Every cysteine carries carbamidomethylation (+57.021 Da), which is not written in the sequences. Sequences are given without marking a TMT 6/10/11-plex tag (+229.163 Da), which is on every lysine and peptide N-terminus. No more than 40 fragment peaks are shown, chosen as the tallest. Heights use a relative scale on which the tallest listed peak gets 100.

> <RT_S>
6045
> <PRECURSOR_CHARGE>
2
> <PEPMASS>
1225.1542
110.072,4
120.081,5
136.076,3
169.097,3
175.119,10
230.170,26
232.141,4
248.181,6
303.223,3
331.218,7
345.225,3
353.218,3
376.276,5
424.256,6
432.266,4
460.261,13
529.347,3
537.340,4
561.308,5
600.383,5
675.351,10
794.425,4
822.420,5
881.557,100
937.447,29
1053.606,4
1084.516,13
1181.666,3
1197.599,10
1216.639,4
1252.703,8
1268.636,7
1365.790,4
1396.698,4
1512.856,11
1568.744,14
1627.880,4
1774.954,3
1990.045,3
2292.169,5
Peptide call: TETNFDFLAQGDPAIAAIIGR
Match confidence: 99%
Mods: only the fixed ones | Monoisotopic mass: 2448.2852 Da | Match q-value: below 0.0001 | Source protein: Serine hydroxymethyltransferase (glyA, Q31RK5) | Protein positions: 2-22 | Organism: Synechococcus elongatus | Precursor neutral mass: 2448.294 Da | Residues the ladder does not order: G11-D12, P13-I15, A17-I18
Fragment assignments: 175.119 (y1+), 232.141 (y2+), 345.225 (y3+), 529.347 (y5+), 600.383 (y6+), 881.557 (y9+), 1053.606 (y11+), 1181.666 (y12+), 1252.703 (y13+), 1365.790 (y14+), 1512.856 (y15+), 1627.880 (y16+), 1774.954 (y17+), 1990.045 (y19+), 331.218 (b1+), 460.261 (b2+), 561.308 (b3+), 675.351 (b4+), 822.420 (b5+), 937.447 (b6+), 1084.516 (b7+), 1197.599 (b8+), 1268.636 (b9+), 1396.698 (b10+), 1568.744 (b12+), 303.223 (a1+), 432.266 (a2+), 794.425 (a5+), 1216.639 (prec-NH3++), 169.097 (internal PA), 353.218 (internal PAIA), 424.256 (internal PAIAA), 537.340 (internal PAIAAI), 120.081 (Imm-F), 230.170 (whole tag)

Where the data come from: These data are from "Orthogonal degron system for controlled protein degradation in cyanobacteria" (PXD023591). The sample under study is from Synechococcus elongatus PCC 7942 = FACHB-805. The proteins had been digested by trypsin.